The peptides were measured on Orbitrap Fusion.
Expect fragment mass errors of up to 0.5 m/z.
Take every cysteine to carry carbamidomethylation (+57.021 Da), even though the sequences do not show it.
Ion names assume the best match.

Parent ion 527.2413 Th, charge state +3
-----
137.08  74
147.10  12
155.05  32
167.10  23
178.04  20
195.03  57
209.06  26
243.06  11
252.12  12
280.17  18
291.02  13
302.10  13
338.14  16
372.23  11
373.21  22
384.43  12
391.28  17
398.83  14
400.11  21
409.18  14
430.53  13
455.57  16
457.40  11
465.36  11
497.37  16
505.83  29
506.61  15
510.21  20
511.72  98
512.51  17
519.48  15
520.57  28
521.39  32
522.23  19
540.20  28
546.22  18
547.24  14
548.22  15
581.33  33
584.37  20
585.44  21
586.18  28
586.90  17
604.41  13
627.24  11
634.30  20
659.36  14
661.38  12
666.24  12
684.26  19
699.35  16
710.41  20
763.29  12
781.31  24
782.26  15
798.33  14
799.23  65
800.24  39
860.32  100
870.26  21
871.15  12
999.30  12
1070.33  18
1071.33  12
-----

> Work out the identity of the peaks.
511.72 → y10-H2O++
137.08 → y1-H2O+
799.23 → b7+
800.24 → b7+ isotope
581.33 → y5+
155.05 → y1+
521.39 → p-H2O+++
540.20 → b4+
781.31 → y7+
373.21 → y3+
870.26 → b8+
400.11 → b7++
710.41 → y6+
510.21 → y4+
684.26 → b6+
1070.33 → b10+
391.28 → y7++ or b7-H2O++
782.26 → y7+ isotope
604.41 → b11++
302.10 → y2+
871.15 → b8+ isotope
666.24 → b6-H2O+
999.30 → b9+
1071.33 → b10+ isotope
627.24 → b5+

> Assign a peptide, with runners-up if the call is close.
ER(+10.01)EDSGDAEAHAFK(+8.01) (high, 99%)

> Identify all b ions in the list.
b4, b5, b6, b7, b8, b9, b10 and b11.